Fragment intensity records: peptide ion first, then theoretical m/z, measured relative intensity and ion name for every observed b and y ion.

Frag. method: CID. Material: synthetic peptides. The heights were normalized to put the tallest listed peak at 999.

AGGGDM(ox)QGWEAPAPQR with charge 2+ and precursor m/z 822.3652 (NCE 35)
358.136 (20) [b5]
400.230 (370) [y3]
471.267 (50) [y4]
505.171 (20) [b6]
568.320 (999) [y5]
570.283 (40) [y10++]
633.230 (50) [b7]
639.357 (619) [y6]
643.801 (50) [y11++]
690.251 (20) [b8]
701.314 (20) [y12++]
729.825 (30) [y13++]
758.336 (90) [y14++]
768.400 (310) [y7]
786.847 (30) [y15++]
876.331 (90) [b9]
954.479 (100) [y8]
1005.373 (260) [b10]
1011.501 (210) [y9]
1076.410 (380) [b11]
1139.559 (80) [y10]
1173.463 (20) [b12]
1244.500 (290) [b13]
1286.595 (50) [y11]
1469.611 (50) [b15]

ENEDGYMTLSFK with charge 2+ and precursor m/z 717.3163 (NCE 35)
244.093 (30) [b2]
294.181 (100) [y2]
363.696 (20) [y6++]
373.135 (30) [b3]
381.213 (420) [y3]
488.162 (30) [b4]
494.297 (220) [y4]
531.252 (10) [y9++]
545.184 (30) [b5]
595.345 (549) [y5]
652.795 (60) [y11++]
708.247 (999) [b6]
726.385 (799) [y6]
839.288 (30) [b7]
889.449 (180) [y7]
940.335 (40) [b8]
946.470 (330) [y8]
1053.419 (70) [b9]
1061.497 (290) [y9]
1190.540 (140) [y10]
1287.520 (20) [b11]

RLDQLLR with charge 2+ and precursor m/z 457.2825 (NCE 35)
175.119 (300) [y1]
270.192 (70) [b2]
288.203 (40) [y2]
313.685 (70) [b5++]
370.227 (20) [b6++]
379.232 (10) [y6++]
385.219 (999) [b3]
401.287 (50) [y3]
513.278 (160) [b4]
529.346 (999) [y4]
626.362 (290) [b5]
644.373 (160) [y5]
739.446 (490) [b6]
757.457 (160) [y6]

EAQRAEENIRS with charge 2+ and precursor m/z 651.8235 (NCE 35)
262.151 (40) [y2]
375.235 (40) [y3]
407.688 (27) [b7++]
409.704 (27) [y7++]
485.247 (80) [b4]
487.754 (240) [y8++]
489.278 (280) [y4]
521.252 (67) [b9++]
551.784 (40) [y9++]
556.284 (107) [b5]
587.302 (373) [y10++]
599.302 (999) [b10++]
618.321 (253) [y5]
685.326 (200) [b6]
747.363 (146) [y6]
814.369 (240) [b7]
818.400 (320) [y7]
928.412 (93) [b8]
1041.496 (80) [b9]

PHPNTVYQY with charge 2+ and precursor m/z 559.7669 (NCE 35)
182.081 (100) [y1]
235.119 (80) [b2]
310.140 (150) [y2]
323.669 (30) [b6++]
405.201 (160) [b7++]
446.215 (60) [b4]
469.230 (849) [b8++]
473.203 (480) [y3]
547.262 (70) [b5]
572.271 (20) [y4]
646.331 (999) [b6]
673.319 (20) [y5]
809.394 (390) [b7]
884.415 (70) [y7]
937.453 (290) [b8]

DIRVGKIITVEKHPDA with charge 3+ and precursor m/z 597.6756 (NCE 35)
229.118 (54) [b2]
242.648 (27) [b4++]
284.148 (81) [y5++]
302.135 (324) [y3]
348.669 (27) [y6++]
385.219 (108) [b3]
391.748 (135) [b7++]
398.203 (81) [y7++]
439.194 (162) [y4]
448.290 (216) [b8++]
484.288 (135) [b4]
498.814 (135) [b9++]
505.269 (216) [y9++]
541.309 (243) [b5]
548.348 (216) [b10++]
561.811 (999) [y10++]
567.289 (729) [y5]
612.869 (108) [b11++]
625.859 (54) [y11++]
654.370 (54) [y12++]
669.404 (297) [b6]
676.917 (297) [b12++]
696.331 (351) [y6]
703.904 (81) [y13++]
745.446 (297) [b13++]
781.954 (189) [y14++]
782.488 (297) [b7]
793.972 (81) [b14++]
795.400 (324) [y7]
838.496 (54) [y15++]
851.486 (270) [b15++]
895.572 (81) [b8]
896.447 (405) [y8]
1009.531 (81) [y9]

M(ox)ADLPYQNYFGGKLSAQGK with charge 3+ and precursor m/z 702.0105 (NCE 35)
219.080 (50) [b2]
334.107 (100) [b3]
423.246 (10) [y9++]
447.191 (120) [b4]
496.780 (10) [y10++]
578.311 (10) [y11++]
603.346 (20) [y6]
635.333 (30) [y12++]
780.894 (30) [y14++]
829.420 (999) [y15++]
845.484 (10) [y9]
885.962 (260) [y16++]
886.919 (90) [b16++]
943.476 (350) [y17++]
978.994 (50) [y18++]
992.552 (10) [y10]

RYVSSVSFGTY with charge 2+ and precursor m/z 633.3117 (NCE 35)
182.081 (30) [y1]
283.129 (120) [y2]
320.172 (10) [b2]
340.150 (150) [y3]
390.206 (10) [b7++]
419.240 (160) [b3]
463.740 (20) [b8++]
487.219 (200) [y4]
492.251 (130) [b9++]
506.272 (70) [b4]
542.775 (999) [b10++]
574.251 (390) [y5]
593.304 (100) [b5]
673.319 (70) [y6]
692.373 (460) [b6]
760.351 (30) [y7]
779.405 (290) [b7]
847.383 (70) [y8]
926.473 (340) [b8]
946.452 (20) [y9]
983.495 (170) [b9]
1084.542 (200) [b10]
1109.515 (10) [y10]

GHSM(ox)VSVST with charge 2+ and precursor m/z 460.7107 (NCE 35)
195.088 (40) [b2]
207.098 (450) [y2]
282.120 (20) [b3]
306.166 (50) [y3]
357.666 (120) [b7++]
393.198 (320) [y4]
401.182 (629) [b8++]
429.155 (240) [b4]
432.200 (40) [y8++]
492.266 (40) [y5]
528.224 (240) [b5]
615.255 (110) [b6]
714.324 (999) [b7]
801.356 (420) [b8]

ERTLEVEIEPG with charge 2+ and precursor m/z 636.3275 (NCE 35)
286.151 (10) [b2]
302.135 (40) [y3]
387.199 (20) [b3]
415.219 (20) [y4]
429.222 (20) [b7++]
485.764 (120) [b8++]
500.283 (60) [b4]
544.261 (120) [y5]
550.285 (170) [b9++]
571.806 (40) [y10++]
598.812 (100) [b10++]
629.325 (30) [b5]
728.394 (120) [b6]
772.372 (20) [y7]
857.436 (100) [b7]
885.456 (10) [y8]
970.520 (240) [b8]
986.504 (20) [y9]
1099.563 (999) [b9]

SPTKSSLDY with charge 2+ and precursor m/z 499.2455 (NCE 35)
182.081 (330) [y1]
185.092 (220) [b2]
207.621 (20) [b4++]
251.137 (70) [b5++]
286.140 (20) [b3]
297.108 (380) [y2]
351.195 (10) [b7++]
356.679 (20) [y6++]
407.203 (70) [y7++]
408.709 (559) [b8++]
410.192 (110) [y3]
414.235 (90) [b4]
455.729 (519) [y8++]
584.256 (60) [y5]
588.299 (60) [b6]
701.383 (529) [b7]
712.351 (130) [y6]
813.399 (380) [y7]
816.410 (999) [b8]
910.452 (20) [y8]

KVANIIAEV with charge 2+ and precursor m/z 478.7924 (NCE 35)
228.171 (20) [b2]
247.129 (170) [y2]
299.208 (60) [b3]
318.166 (300) [y3]
320.213 (30) [b6++]
355.732 (90) [b7++]
413.251 (100) [b4]
420.253 (689) [b8++]
431.250 (290) [y4]
526.335 (360) [b5]
544.334 (60) [y5]
639.419 (629) [b6]
658.377 (60) [y6]
710.456 (609) [b7]
729.414 (40) [y7]
839.499 (999) [b8]

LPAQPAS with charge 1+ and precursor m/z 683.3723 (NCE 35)
211.144 (20) [b2]
274.140 (120) [y3]
282.181 (20) [b3]
402.198 (40) [y4]
410.240 (999) [b4]
507.293 (40) [b5]
570.288 (120) [y6]
578.330 (230) [b6]